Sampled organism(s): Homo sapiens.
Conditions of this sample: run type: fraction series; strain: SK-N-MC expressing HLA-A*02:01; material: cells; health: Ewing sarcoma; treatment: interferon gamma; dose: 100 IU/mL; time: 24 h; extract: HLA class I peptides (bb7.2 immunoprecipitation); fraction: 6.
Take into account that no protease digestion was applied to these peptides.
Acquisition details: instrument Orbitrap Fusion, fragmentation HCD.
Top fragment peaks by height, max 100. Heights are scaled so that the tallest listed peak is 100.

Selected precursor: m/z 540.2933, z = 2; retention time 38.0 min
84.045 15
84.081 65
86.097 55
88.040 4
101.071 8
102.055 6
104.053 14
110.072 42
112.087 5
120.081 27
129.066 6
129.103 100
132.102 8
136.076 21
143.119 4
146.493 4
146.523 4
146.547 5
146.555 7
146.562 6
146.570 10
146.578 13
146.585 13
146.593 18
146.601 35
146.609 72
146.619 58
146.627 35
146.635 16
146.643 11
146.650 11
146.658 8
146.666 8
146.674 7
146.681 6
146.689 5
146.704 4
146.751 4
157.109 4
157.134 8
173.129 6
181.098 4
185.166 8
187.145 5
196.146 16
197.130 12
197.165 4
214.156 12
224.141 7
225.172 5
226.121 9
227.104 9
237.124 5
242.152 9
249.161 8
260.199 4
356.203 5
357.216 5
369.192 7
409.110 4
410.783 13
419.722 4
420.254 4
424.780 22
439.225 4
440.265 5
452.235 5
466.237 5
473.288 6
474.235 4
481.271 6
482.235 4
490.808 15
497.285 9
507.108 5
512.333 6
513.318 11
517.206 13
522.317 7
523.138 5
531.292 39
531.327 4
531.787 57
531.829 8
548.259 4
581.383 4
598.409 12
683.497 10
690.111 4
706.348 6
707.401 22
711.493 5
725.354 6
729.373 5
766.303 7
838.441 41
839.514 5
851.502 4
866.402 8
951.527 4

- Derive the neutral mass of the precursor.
  The calculation (m/z − 1.00728) × 2 returns 1078.572 Da.

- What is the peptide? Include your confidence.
  QLMGHRPQL (confidence 98%)

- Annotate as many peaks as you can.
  {"84.045": "imm. Q-NH3", "86.097": "imm. L/I", "101.071": "a1", "104.053": "imm. M", "110.072": "imm. H", "112.087": "imm. R-NH3", "132.102": "y1", "214.156": "a2", "224.141": "b2-H2O", "242.152": "b2", "357.216": "y3", "419.722": "y7++", "466.237": "b8-NH3++", "482.235": "int(MGHR)", "513.318": "y4", "531.292": "p-H2O++", "531.787": "p-NH3++", "706.348": "b6-NH3", "707.401": "y6", "838.441": "y7", "951.527": "y8"}